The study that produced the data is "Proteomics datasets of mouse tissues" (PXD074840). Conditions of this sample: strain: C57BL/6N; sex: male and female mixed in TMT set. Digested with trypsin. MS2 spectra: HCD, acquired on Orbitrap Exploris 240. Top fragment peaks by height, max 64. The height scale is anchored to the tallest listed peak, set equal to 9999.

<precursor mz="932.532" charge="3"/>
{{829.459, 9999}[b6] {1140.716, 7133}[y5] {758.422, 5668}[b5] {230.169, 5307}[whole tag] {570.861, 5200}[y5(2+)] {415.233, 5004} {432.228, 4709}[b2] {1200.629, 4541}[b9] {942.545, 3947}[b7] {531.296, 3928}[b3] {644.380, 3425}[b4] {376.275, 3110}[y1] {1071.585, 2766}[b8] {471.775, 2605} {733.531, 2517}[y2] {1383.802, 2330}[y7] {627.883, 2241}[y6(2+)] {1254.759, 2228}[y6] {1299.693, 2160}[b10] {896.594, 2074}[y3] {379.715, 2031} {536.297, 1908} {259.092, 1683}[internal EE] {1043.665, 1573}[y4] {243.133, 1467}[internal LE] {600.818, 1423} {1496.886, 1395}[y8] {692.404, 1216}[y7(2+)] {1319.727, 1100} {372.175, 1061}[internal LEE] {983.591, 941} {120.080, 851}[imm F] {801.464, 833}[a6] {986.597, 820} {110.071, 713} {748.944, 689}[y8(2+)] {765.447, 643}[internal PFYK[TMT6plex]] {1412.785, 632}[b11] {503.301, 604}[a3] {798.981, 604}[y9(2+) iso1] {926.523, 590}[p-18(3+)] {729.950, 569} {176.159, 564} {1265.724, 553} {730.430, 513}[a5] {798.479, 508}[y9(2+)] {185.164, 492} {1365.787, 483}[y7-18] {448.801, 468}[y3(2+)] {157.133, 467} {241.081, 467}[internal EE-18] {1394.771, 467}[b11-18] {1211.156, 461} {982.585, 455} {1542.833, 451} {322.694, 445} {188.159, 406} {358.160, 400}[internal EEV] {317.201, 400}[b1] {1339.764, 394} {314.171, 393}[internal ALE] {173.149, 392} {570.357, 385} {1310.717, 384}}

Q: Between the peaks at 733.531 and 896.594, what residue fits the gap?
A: Taking the difference yields 163.063, in agreement with tyrosine (Y), residue mass 163.063.

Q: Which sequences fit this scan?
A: [TMT6plex]-SDVLNALEEVIENPFYK[TMT6plex]K[TMT6plex], confident